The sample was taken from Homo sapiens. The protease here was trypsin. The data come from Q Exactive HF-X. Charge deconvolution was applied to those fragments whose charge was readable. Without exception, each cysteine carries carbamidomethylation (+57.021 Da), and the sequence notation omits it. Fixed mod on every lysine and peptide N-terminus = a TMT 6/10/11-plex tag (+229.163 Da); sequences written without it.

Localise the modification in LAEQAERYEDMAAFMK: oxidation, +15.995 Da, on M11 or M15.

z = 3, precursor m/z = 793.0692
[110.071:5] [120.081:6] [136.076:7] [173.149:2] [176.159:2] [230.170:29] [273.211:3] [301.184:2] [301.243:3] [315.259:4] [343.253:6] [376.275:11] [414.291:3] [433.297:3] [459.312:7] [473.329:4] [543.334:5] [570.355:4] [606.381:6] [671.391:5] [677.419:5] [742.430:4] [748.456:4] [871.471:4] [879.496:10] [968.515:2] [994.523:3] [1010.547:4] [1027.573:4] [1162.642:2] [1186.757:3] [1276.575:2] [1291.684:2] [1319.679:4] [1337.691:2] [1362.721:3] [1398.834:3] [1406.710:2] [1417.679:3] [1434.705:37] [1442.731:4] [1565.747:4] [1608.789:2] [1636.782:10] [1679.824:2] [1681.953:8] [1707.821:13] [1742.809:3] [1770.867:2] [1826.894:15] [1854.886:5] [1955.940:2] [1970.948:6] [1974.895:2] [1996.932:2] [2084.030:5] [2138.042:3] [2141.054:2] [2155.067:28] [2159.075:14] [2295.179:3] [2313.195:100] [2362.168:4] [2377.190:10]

The peptide is LAEQAERYEDMAAFM[Oxidation]K, with the modification on M15. Agreement with b12+ at 1636.782, b13+ at 1707.821 and b14+ at 1854.886 is found for M15 but not for M11.

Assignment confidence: very high, 99%
Ion assignments: y1+ +K at 376.275, b1+ +L at 343.253, b2+ +A at 414.291, b3+ +E at 543.334, b4+ +Q at 671.391, b5+ +A at 742.430, b6+ +E at 871.471, b7+ +R at 1027.573, b9+ +YE at 1319.679, b10+ +D at 1434.705, b11+ +M at 1565.747, b12+ +A at 1636.782, b13+ +A at 1707.821, b14+ +F at 1854.886, y2-CH4SO+ at 459.312, y3-CH4SO+ at 606.381, y4-CH4SO+ at 677.419, y5-CH4SO+ at 748.456, y6-CH4SO+ at 879.496, y7-CH4SO+ at 994.523, y10-CH4SO+ at 1442.731, y13-CH4SO+ at 1770.867, y15-CH4SO+ at 1970.948, b7-NH3+ at 1010.547, b10-NH3+ at 1417.679, a1+ at 315.259, a9+ at 1291.684, a10+ at 1406.710, a12+ at 1608.789, a13+ at 1679.824, a14+ at 1826.894, precursor+ at 2377.190, Imm-F at 120.081, Imm-Y at 136.076, whole tag at 230.170